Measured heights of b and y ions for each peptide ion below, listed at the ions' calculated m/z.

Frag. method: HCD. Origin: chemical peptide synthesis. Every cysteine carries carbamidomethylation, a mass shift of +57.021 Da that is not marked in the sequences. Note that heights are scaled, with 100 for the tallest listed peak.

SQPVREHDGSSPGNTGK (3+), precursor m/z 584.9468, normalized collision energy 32
147.113 = 3 y1
204.134 = 4 y2
216.098 = 23 b2
287.153 = 1 y6^2+
305.182 = 4 y3
475.228 = 1 b8^2+
476.246 = 1 y5
503.739 = 1 b9^2+
573.299 = 13 y6
660.331 = 4 y7
667.808 = 4 b13^2+
671.311 = 2 y13^2+
720.845 = 4 y14^2+
747.363 = 2 y8
769.371 = 100 y15^2+
804.385 = 8 y9
919.412 = 3 y10

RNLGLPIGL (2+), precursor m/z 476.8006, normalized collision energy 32
132.102 = 18 y1
189.123 = 28 y2
221.132 = 1 b4^2+
277.674 = 2 b5^2+
302.207 = 2 y3
326.200 = 6 b6^2+
384.235 = 1 b3
399.260 = 11 y4
441.257 = 13 b4
554.341 = 100 b5
651.394 = 3 b6
764.478 = 27 b7
821.499 = 15 b8

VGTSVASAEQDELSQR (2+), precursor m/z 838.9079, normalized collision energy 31
157.097 = 8 b2
175.119 = 12 y1
258.145 = 20 b3
303.178 = 8 y2
345.177 = 21 b4
390.210 = 28 y3
444.245 = 7 b5
503.294 = 15 y4
515.282 = 4 b6
538.254 = 3 y9^2+
581.770 = 1 y10^2+
617.289 = 2 y11^2+
632.336 = 22 y5
666.823 = 1 y12^2+
673.352 = 1 b8
747.363 = 17 y6
875.422 = 23 y7
1004.464 = 33 y8
1075.501 = 37 y9
1162.533 = 79 y10
1233.571 = 100 y11
1332.639 = 15 y12
1419.671 = 6 y13

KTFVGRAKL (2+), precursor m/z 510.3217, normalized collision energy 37
132.102 = 2 y1
230.150 = 4 b2
444.774 = 2 b8^2+
544.357 = 29 y5
643.425 = 32 y6
760.446 = 15 b7
790.493 = 81 y7
891.541 = 100 y8

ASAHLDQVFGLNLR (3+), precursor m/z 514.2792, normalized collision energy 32
159.076 = 2 b2
175.119 = 10 y1
288.203 = 4 y2
360.214 = 5 y6^2+
362.175 = 6 b7^2+
367.172 = 9 b4
402.246 = 15 y3
480.257 = 9 b5
515.330 = 16 y4
572.352 = 100 y5
595.283 = 17 b6
719.420 = 81 y6
723.342 = 57 b7
818.488 = 5 y7
822.410 = 24 b8
1026.500 = 2 b10
1174.658 = 2 y10

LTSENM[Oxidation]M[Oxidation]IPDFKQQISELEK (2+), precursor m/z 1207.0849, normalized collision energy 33
147.113 = 12 y1
215.139 = 4 b2
276.155 = 17 y2
389.239 = 25 y3
518.282 = 14 y4
545.257 = 6 b5
605.314 = 52 y5
692.292 = 11 b6
718.398 = 18 y6
839.327 = 18 b7
846.457 = 21 y7
861.443 = 4 y14^2+
952.411 = 18 b8
974.515 = 20 y8
1056.503 = 5 y17^2+
1100.019 = 4 y18^2+
1102.610 = 11 y9
1249.679 = 29 y10
1461.758 = 100 y12